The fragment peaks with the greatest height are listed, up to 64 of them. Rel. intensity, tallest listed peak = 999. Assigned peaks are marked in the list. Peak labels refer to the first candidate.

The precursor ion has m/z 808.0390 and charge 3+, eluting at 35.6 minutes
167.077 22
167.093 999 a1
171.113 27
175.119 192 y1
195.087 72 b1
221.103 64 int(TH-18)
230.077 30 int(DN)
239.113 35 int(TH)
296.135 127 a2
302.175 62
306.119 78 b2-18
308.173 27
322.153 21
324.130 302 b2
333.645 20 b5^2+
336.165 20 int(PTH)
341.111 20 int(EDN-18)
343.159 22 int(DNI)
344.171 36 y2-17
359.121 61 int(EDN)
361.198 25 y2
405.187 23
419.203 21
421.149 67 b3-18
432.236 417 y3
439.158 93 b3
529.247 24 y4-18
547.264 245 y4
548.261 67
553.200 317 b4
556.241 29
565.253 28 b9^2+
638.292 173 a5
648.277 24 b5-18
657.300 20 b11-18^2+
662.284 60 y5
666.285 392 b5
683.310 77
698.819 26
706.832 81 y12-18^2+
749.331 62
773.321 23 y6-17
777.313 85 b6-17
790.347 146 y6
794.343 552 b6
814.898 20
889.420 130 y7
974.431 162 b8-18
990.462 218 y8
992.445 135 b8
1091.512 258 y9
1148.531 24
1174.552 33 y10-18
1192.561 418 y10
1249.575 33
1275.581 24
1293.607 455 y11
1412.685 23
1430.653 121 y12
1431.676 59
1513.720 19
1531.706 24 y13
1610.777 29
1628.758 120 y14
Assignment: (+57.02)-HEDNIQPTHTTTTVQDDAWR (prob. 0.65); alternatively H(+57.02)EDNIQPTHTTTTVQDDAWR (prob. 0.25)
Neutral mass: 2421.095 Da

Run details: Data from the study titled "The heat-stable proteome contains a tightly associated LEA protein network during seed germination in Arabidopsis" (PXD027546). Sample from Arabidopsis thaliana. Conditions of this sample: strain: Col-0; genotype: wild type; extract: heat-stable protein fraction. Enzymatic digestion was performed using trypsin. Acquired on Q Exactive HF with HCD.